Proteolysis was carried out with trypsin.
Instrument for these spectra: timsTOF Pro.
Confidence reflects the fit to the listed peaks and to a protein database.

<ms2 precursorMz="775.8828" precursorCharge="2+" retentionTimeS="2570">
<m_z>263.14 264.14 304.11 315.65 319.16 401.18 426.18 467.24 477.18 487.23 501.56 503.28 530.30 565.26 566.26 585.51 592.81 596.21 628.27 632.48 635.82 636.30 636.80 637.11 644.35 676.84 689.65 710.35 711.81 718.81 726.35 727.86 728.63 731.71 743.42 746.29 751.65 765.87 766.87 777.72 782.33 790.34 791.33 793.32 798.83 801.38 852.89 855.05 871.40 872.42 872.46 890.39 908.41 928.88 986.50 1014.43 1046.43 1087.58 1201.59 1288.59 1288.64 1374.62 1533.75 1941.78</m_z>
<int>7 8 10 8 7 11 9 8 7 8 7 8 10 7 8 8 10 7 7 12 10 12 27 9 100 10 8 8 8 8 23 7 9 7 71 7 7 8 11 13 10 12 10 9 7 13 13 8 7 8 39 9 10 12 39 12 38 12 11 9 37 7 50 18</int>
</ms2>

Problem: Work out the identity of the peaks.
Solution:
  530.30 y5
  644.35 y6 +N
  743.42 y7 +V
  872.46 y8 +E
  986.50 y9 +N
  1201.59 y11 +NT
  1288.64 y12 +S
  726.35 y13++ +Y
  263.14 b2 +VY
  565.26 b5 +SNT
  635.82 y12-H2O++
  636.30 y12-NH3++
  790.34 b7-H2O
  791.33 b7-NH3
  890.39 b8-NH3
  766.87 parent-H2O++

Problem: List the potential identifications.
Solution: VYSNTNEVNGLQGR
Reliability: 0.99

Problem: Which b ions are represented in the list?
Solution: b2 and b5.